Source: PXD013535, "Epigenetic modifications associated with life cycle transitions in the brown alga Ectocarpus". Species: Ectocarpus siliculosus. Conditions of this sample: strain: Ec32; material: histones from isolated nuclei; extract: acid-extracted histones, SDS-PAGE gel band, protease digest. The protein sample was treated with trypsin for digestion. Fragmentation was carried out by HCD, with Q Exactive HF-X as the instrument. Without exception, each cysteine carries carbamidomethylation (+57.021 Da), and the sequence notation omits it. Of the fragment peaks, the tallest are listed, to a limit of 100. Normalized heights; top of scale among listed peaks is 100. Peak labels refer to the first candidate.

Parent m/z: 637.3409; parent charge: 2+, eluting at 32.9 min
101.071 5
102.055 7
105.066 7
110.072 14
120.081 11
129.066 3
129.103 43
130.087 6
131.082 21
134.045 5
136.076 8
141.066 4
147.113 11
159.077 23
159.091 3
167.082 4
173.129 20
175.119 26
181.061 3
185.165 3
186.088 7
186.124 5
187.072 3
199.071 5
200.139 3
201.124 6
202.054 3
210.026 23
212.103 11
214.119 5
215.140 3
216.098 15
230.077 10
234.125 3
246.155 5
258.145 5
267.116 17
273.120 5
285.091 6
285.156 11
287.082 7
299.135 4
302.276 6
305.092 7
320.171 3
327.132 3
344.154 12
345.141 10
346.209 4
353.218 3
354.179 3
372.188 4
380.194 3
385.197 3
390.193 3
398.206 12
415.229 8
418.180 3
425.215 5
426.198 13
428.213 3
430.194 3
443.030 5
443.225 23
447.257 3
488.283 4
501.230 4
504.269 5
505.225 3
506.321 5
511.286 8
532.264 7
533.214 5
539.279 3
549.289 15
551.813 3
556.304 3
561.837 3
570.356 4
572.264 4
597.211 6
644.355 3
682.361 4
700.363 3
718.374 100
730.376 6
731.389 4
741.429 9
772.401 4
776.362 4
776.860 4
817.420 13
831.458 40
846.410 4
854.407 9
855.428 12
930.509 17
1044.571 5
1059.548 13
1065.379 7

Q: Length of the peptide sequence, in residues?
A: 14 residues long.

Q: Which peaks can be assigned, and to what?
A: 147.11 is y1; 346.21 is y4; 447.26 is y5; 718.37 is y8; 831.46 is y9; 1044.57 is y11; 159.08 is b2; 344.15 is b4; 443.23 is b5; 556.30 is b6; 129.10 is y1-18; 130.09 is y1-17; 200.14 is y2-18; 201.12 is y2-17; 700.36 is y8-18; 141.07 is b2-18; 212.10 is b3-18; 327.13 is b4-17; 425.22 is b5-18; 426.20 is b5-17; 539.28 is b6-17; 131.08 is a2; 415.23 is a5; 273.12 is internal SAN; 285.16 is internal ANV; 372.19 is internal SANV; 430.19 is internal PSSTG; 501.23 is internal PSSTGA

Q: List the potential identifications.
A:
1. ASANVIPSSTGAAK: 0.99

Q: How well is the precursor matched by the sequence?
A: The expected m/z is 637.3410, making the error -0.1 ppm.

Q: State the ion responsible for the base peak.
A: Ion: y8. m/z: 718.374. Corresponds to the last 8 residues (PSSTGAAK), charge 1+.

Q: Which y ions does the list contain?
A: y1, y4, y5, y8, y9 and y11.